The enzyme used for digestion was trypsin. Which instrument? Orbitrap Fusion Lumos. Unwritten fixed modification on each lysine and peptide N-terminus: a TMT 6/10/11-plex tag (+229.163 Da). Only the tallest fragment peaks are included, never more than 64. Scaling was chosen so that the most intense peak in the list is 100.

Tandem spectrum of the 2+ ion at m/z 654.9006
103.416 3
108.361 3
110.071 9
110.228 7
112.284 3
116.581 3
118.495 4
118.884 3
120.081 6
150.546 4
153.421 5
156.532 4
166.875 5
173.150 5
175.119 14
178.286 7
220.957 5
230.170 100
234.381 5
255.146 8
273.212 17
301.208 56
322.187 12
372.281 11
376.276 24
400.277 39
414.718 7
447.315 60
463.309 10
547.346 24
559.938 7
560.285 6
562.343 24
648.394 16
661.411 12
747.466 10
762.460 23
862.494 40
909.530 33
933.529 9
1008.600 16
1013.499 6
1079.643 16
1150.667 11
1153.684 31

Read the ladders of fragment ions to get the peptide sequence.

Taking the precursor at m/z 654.9006 with its charge of 2+, we get a neutral mass of 1307.787 Da.

The y-ion series, read from the C-terminus, with a start of 19.018 (water plus a proton):
y1 376.276: +357.258 = K(+229.16)
y2 447.315: +71.039 = A
y3 562.343: +115.028 = D
y4 661.411: +99.068 = V
y5 762.460: +101.049 = T
y6 909.530: +147.070 = F
y7 1008.600: +99.070 = V
Last y ion to whole peptide (MH+): 300.19 = A with the terminal +229.16

b ions, from the N-terminus, starting at a proton (1.007):
b1 301.208: +300.201 = A with the terminal +229.16
b2 400.277: +99.069 = V
b3 547.346: +147.069 = F
b4 648.394: +101.048 = T
b5 747.466: +99.072 = V
b6 862.494: +115.028 = D
b7 933.529: +71.035 = A
Last b ion to MH+ minus water: 357.25 = K(+229.16)

The peptide AVFTVDAK is the match, with a theoretical mass of 1307.785 Da.

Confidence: high, 99%
Assignments:
120.081 imm(F)
230.170 whole tag
273.212 a1+
301.208 b1+
372.281 a2+
376.276 y1+
400.277 b2+
447.315 y2+
547.346 b3+
562.343 y3+
648.394 b4+
661.411 y4+
747.466 b5+
762.460 y5+
862.494 b6+
909.530 y6+
933.529 b7+
1008.600 y7+